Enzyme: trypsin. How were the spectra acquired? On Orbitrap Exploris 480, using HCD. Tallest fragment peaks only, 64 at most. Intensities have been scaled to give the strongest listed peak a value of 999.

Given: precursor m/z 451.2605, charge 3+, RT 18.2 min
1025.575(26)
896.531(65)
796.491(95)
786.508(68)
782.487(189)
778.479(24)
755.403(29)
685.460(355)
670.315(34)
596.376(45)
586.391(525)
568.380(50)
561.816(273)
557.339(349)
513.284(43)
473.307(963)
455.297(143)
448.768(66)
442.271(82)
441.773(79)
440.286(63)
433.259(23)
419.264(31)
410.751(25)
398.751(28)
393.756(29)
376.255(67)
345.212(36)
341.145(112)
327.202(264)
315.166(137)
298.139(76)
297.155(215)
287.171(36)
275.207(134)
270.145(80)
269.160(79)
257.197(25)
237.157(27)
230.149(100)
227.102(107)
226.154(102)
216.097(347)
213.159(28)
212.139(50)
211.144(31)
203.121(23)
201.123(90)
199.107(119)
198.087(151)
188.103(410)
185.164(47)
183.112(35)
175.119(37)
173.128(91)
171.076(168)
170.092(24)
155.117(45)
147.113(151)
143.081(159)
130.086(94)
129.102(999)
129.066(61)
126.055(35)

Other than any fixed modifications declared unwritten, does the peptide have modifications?
No, none to report.

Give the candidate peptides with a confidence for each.
TKPENPKPAITR
Assignment confidence: very high, 99%

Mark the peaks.
175.119 is y1, 212.139 is b2-H2O, 230.149 is b2, 327.202 is b3, 448.768 is y8++, 557.339 is y5, 561.816 is y10++, 782.487 is y7, 896.531 is y8, 1025.575 is y9
Another precursor seems to contribute: NTVIPTKK, charge 2, m/z 450.78; its peaks: 147.113 is y1, 216.097 is b2, 275.207 is y2, 315.166 is b3, 376.255 is y3, 473.307 is y4, 586.391 is y5, 685.460 is y6, 786.508 is y7